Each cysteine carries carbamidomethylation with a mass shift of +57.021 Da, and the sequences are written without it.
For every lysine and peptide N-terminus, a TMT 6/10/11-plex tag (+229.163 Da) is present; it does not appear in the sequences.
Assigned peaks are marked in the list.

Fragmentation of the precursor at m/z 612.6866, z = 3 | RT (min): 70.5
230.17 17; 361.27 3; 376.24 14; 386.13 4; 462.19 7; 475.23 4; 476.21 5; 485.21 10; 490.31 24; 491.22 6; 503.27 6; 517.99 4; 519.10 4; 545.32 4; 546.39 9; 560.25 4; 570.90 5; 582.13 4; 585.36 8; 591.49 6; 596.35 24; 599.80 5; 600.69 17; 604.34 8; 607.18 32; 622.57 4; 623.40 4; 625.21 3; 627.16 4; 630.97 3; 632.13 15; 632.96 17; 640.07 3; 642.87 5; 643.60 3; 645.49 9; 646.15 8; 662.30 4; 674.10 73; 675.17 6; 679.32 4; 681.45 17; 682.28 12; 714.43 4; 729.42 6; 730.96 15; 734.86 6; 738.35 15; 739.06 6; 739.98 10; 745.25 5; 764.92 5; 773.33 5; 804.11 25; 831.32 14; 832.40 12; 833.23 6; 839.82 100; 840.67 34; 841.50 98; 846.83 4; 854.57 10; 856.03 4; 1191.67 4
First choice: unassigned
Measured neutral mass: 1835.038 Da

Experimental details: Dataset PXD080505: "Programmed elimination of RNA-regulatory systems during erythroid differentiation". Species in the dataset: Homo sapiens and Mus musculus. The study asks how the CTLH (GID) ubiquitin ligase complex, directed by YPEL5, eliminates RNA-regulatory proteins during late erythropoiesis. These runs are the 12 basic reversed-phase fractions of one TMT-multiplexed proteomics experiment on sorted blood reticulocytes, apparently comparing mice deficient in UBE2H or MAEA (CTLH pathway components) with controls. Sample conditions: material: sorted blood reticulocytes; method: TMT multiplexed, SPS-MS3 with FAIMS; fraction: BPRP fraction 12. The protease used was trypsin. MS/MS fragmentation: CID. Expect fragment mass errors of up to 0.5 m/z.